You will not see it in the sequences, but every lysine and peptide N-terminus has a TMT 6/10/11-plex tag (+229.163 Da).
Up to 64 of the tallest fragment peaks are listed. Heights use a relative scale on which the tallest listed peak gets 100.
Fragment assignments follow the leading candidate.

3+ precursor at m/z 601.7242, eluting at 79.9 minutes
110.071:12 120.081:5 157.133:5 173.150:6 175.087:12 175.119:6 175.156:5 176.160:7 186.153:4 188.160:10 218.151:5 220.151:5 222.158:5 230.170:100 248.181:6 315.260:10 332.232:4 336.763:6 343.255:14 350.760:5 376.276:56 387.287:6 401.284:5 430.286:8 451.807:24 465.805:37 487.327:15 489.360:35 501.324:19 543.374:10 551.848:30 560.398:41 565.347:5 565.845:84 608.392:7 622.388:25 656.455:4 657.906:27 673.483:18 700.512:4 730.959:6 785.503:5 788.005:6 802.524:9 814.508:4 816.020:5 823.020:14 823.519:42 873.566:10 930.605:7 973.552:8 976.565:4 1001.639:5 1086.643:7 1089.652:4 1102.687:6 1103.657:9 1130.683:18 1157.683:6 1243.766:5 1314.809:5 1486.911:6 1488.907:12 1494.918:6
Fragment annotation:
* 230.17 = whole tag
* 315.26 = a(1)
* 343.26 = b(1)
* 350.76 = b(2) 2+
* 376.28 = y(1)
* 401.28 = b(3) 2+
* 465.81 = b(4) 2+
* 489.36 = y(2)
* 501.32 = b(5) 2+
* 543.37 = y(3)-NH3
* 560.40 = y(3)
* 565.85 = b(6) 2+
* 622.39 = b(7) 2+
* 656.46 = y(4)-NH3
* 657.91 = b(8) 2+
* 673.48 = y(4)
* 700.51 = b(2)
* 730.96 = y(9) 2+
* 785.50 = y(5)-NH3
* 802.52 = y(5)
* 873.57 = y(6)
* 930.61 = b(4)
* 1001.64 = b(5)
* 1102.69 = a(6)
* 1103.66 = y(8)
* 1130.68 = b(6)
* 1243.77 = b(7)
* 1314.81 = b(8)
Best match: LKTEAEIALK, very high, 99%
PTMs: only the fixed ones | Elemental formula: C74[13C]12H150N15[15N]3O22 | Calculated mass: 1802.1486 Da | Protein match: Plectin (PLEC, Q15149) | Residues: 1985-1994 | Species: Homo sapiens | Neutral mass: 1802.151 Da

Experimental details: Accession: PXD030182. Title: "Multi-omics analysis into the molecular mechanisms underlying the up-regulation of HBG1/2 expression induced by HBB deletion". Taxonomy: Homo sapiens. Sample conditions: strain: HUDEP2; material: cells; mixed conditions: wild type and HBB knockout. Proteolytic enzyme: trypsin. Which instrument and fragmentation? LTQ Orbitrap and HCD.